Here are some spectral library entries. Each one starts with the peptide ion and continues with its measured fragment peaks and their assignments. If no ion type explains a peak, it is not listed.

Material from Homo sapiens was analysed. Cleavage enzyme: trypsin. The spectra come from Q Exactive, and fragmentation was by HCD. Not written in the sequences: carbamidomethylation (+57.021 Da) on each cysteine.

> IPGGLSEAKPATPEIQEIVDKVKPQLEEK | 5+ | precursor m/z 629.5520
129.102 100 y1-H2O
147.113 21 y1
183.150 17 a2
211.145 15 b2
270.145 22 internal PAT
276.155 30 y2
297.192 20 a4
325.188 24 b4
541.261 17 internal PGGLSE
561.812 21 b12^2
562.318 24 b12^2 iso1
606.931 35 y28^5
607.133 67 y28^5 iso1
607.339 63 y10^2
609.320 17 internal PATPEI
646.351 21 y5
656.876 54 y11^2
674.711 36 y17^3
674.861 48 b14^2
675.044 53 y17^3 iso1
675.364 53 b14^2 iso1
708.383 15 y18^3
713.422 38 y12^2
743.394 43 y6
758.420 31 b22^3
764.420 16 y20^3
764.754 27 y20^3 iso1
777.938 52 y13^2
833.463 35 b24^3
841.970 58 y14^2
871.484 16 y7
898.512 25 y15^2
1011.560 28 y17^2
1146.131 25 y20^2
P(correct): 0.99